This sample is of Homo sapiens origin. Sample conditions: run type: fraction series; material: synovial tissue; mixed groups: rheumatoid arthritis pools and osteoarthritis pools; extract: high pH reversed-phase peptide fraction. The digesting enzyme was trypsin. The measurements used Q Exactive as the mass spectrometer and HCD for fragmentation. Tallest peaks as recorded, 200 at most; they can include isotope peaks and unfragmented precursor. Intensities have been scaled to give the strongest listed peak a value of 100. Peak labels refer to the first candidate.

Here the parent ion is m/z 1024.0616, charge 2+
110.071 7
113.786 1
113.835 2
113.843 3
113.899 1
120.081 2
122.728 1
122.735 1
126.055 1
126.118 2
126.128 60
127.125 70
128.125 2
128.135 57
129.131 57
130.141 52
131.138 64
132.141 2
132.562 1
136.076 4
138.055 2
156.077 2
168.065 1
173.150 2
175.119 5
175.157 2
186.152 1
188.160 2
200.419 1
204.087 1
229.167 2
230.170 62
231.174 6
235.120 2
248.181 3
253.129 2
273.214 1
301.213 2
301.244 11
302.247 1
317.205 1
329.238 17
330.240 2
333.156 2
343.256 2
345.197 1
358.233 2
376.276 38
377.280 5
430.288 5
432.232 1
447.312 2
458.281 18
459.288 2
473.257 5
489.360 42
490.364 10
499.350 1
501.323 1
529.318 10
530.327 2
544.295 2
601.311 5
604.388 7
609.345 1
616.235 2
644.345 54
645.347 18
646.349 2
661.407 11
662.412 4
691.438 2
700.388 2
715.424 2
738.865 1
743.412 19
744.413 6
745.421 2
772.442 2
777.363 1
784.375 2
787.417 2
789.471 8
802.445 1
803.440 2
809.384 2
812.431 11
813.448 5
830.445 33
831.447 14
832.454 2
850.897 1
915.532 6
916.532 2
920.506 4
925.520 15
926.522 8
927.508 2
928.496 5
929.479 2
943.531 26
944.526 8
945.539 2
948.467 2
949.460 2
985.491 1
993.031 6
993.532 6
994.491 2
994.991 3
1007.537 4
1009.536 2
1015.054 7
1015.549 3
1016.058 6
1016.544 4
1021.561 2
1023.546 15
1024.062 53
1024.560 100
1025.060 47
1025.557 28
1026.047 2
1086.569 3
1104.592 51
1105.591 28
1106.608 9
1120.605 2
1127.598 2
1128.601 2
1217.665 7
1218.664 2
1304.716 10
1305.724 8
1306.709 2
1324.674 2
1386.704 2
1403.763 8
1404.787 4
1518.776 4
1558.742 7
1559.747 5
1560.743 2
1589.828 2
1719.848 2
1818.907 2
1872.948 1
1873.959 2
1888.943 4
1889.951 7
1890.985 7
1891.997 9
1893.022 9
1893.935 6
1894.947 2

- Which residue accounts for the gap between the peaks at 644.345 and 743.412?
  The gap amounts to 99.067; the matching residue is valine (V) at residue mass 99.068.

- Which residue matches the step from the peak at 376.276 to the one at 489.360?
  Measured gap 113.084 versus residue mass 113.084: a match to leucine or isoleucine (L/I).

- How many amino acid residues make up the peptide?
  The peptide has 15 residues.

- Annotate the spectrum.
  y1 +K(tmt) 376.276
y2 +L 489.360
y3 +D 604.388
y4 +G 661.407
y5 +Q 789.471
y6 +M 920.506
y7 +S 1007.537
y8 +P 1104.592
y9 +L 1217.665
y9²⁺ 609.345
y10 +S 1304.716
y11 +V 1403.763
y13 +AD 1589.828
b1 +(tmt)-V 329.238
b2 +E 458.281
b3 +A 529.318
b4 +D 644.345
b5 +V 743.412
b6 +S 830.445
b7 +L 943.531
b11 1386.704
b13 +GD 1558.742
y5-NH3 772.442
y8-H2O 1086.569
b6-H2O 812.431
b7-H2O 925.520
a1 301.244
a2 430.288
a3 501.323
a6 802.445
a7 915.532
parent-H2O²⁺ 1015.054
parent²⁺ 1024.062
PSMQGD internal 616.235
tag ion 230.170
tag reporter 126.118
tag reporter 126.128
tag reporter 127.125
tag reporter 128.125
tag reporter 128.135
tag reporter 129.131
tag reporter 130.141
tag reporter 131.138
tag reporter M+1 132.141
tag ion M+1 231.174
a1 M+1 302.247
b1 M+1 330.240
y1 M+1 377.280
b2 M+1 459.288
y2 M+1 490.364
b3 M+1 530.327
b4 M+1 645.347
b4 M+2 646.349
y4 M+1 662.412
b5 M+1 744.413
b5 M+2 745.421
b6 M+1 831.447
b6 M+2 832.454
a7 M+1 916.532
b7-H2O M+1 926.522
b7 M+1 944.526
parent-H2O²⁺ M+1 1015.549
parent²⁺ M+1 1024.560
parent²⁺ M+2 1025.060
parent²⁺ M+3 1025.557
y8 M+1 1105.591
y9 M+1 1218.664
y10 M+1 1305.724
b13 M+1 1559.747
b13 M+2 1560.743

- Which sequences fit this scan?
  (tmt)-VEADVSLPSMQGDLK(tmt) (99%)

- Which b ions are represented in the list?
  b1, b2, b3, b4, b5, b6, b7, b11 and b13.

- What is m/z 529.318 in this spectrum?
  It is b3 at m/z 529.318: the first 3 residues (VEA), charge 1+.

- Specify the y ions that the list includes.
  y1, y2, y3, y4, y5, y6, y7, y8, y9, y10, y11 and y13.

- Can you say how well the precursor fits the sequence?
  Error in ppm: +0.7 (calculated m/z 1024.0609).